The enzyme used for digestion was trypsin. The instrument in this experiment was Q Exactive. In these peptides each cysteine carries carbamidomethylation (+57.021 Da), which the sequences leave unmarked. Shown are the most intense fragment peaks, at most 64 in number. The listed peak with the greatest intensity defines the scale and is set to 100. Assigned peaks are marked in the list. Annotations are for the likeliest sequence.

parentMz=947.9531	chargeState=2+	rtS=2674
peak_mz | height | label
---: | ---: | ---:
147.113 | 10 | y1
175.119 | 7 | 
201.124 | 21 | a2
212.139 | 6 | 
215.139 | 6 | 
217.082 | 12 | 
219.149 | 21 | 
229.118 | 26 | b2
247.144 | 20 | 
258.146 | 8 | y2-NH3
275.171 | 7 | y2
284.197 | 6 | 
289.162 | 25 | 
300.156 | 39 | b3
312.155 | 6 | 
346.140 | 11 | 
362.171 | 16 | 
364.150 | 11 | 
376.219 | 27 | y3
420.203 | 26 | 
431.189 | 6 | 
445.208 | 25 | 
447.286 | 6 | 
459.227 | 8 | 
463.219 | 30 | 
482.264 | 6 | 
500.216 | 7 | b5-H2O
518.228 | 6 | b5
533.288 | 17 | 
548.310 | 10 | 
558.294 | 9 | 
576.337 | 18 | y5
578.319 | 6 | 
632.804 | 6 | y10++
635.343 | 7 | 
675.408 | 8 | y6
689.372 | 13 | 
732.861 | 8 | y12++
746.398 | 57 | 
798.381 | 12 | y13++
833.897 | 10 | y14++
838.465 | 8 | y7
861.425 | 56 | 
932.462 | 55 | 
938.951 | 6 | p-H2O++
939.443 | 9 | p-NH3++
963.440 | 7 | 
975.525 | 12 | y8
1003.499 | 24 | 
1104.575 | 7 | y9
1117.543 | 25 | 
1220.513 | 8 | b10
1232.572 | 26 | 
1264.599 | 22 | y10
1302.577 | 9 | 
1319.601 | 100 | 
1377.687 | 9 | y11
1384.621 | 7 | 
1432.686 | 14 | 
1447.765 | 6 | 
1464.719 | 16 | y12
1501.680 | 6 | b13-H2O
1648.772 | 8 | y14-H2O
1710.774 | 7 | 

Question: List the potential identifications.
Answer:
1. DLAMSICEHYVTVTQK (near certain)

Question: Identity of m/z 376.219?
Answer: The peak at m/z 376.219 comes from y3, that is, the last 3 residues (TQK), charge 1+.